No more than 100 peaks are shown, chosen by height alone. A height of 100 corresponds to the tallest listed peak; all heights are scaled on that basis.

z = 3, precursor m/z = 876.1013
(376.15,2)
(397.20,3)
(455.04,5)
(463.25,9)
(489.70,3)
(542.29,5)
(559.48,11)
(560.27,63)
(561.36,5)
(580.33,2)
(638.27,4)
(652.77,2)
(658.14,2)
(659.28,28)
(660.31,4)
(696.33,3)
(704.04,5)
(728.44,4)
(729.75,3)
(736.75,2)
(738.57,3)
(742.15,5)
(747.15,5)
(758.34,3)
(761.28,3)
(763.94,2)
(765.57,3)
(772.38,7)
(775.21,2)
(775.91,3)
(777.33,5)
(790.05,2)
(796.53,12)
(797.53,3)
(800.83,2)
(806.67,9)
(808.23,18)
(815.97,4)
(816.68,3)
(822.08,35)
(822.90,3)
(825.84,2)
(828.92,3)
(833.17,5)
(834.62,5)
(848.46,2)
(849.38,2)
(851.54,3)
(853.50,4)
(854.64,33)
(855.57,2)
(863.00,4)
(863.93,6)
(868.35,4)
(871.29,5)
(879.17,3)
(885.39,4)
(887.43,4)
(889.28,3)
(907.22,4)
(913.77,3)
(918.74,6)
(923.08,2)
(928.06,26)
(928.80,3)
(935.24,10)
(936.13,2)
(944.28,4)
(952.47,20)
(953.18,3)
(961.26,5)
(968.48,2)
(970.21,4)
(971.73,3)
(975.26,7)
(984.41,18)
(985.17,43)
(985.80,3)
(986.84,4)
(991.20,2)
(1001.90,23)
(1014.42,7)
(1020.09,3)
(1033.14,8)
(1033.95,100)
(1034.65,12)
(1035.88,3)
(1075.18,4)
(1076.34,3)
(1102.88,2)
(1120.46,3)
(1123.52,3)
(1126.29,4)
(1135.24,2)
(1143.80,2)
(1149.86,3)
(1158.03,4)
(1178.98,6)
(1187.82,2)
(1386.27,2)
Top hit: (tmt)-SSYARDS(ph)M(ox)M(ox)IEELLVPSK(tmt) (80%); or (tmt)-S(ph)SYARDSM(ox)M(ox)IEELLVPSK(tmt) (10%); or (tmt)-SS(ph)YARDSM(ox)M(ox)IEELLVPSK(tmt) (10%)
Localization is not certain.
From protein: Ankyrin-3 (ANK3, Q12955)
Species: Homo sapiens
Neutral mass: 2625.282 Da
Peaks accounted for for the leading candidate: 463.25 -> y2 | 489.70 -> b7-H3PO4²⁺ | 560.27 -> y3 | 561.36 -> y3 iso1 | 638.27 -> b4 | 659.28 -> y4 | 660.31 -> y4 iso1 | 772.38 -> y5 | 775.91 -> y11²⁺ | 777.33 -> b5-NH3 | 806.67 -> b11²⁺ | 822.08 -> b12-H3PO4²⁺ | 871.29 -> b12²⁺ | 885.39 -> y6 | 928.06 -> b13²⁺ | 935.24 -> b14-H3PO4²⁺ | 984.41 -> b14²⁺ | 985.17 -> b15-H3PO4²⁺ | 1033.95 -> b15²⁺

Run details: The sample is from Homo sapiens. Sample conditions: material: liver biopsy; clinical group: chronic hepatitis C virus infection; treatment: before and after direct-acting antiviral therapy mixed in TMT plex. Acquired on Orbitrap Fusion. Low-resolution MS/MS; allow 0.5 m/z on fragment masses.